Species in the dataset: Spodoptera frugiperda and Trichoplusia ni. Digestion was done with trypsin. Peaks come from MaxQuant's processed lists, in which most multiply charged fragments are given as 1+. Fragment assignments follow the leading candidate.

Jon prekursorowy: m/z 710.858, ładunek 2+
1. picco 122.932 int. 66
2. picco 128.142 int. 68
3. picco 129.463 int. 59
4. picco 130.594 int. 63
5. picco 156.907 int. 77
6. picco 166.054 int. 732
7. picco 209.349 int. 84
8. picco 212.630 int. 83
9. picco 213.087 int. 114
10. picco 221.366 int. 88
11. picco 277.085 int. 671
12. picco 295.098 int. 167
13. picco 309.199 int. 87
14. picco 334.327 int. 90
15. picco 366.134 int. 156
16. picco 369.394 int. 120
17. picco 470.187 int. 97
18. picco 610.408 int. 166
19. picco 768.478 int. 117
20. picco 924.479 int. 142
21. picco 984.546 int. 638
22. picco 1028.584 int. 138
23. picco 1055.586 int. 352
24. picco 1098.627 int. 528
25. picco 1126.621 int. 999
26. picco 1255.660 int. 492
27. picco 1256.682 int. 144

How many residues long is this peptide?
13 amino acid residues.

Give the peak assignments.
y1+ +M[Oxidation] at 166.054, y2+ +E at 295.098, y3+ +A at 366.134, b5+ at 610.408, b7+ +SA at 768.478, b9+ +SE at 984.546, b10+ +A at 1055.586, b11+ +A at 1126.621, b12+ +E at 1255.660, y2-H2O+ at 277.085, a11+ at 1098.627

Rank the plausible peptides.
  RQVLLSASEAAEM[Oxidation] (0.99)

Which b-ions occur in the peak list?
b5, b7, b9, b10, b11 and b12.